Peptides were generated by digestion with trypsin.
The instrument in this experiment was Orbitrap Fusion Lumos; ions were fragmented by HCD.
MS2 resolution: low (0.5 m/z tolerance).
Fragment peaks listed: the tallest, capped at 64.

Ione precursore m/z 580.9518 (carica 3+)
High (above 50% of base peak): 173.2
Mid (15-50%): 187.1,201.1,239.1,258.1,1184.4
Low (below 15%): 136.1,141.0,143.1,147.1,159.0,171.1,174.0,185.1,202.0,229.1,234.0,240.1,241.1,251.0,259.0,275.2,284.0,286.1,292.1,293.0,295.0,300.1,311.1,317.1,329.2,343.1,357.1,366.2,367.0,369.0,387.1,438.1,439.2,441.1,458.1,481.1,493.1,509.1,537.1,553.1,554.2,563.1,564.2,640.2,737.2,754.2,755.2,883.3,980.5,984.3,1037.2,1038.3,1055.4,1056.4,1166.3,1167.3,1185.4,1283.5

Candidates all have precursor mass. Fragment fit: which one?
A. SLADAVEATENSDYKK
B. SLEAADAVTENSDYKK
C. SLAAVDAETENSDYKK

A, namely SLADAVEATENSDYKK. Tally of matched b and y ions: 15 for A, 10 for B and 12 for C.

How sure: confident
Fragment matches:
- Imm-Y, 136.1
- y_1, 147.1
- a_2, 173.2
- b_2, 201.1
- y_2-NH3, 258.1
- y_2, 275.2
- b_4, 387.1
- y_3, 438.1
- b_5, 458.1
- y_4, 553.1
- y_5, 640.2
- y_6, 754.2
- y_6 13C, 755.2
- y_7, 883.3
- y_8, 984.3
- y_9, 1055.4
- y_9 13C, 1056.4
- y_10, 1184.4
- y_10 13C, 1185.4
- y_11, 1283.5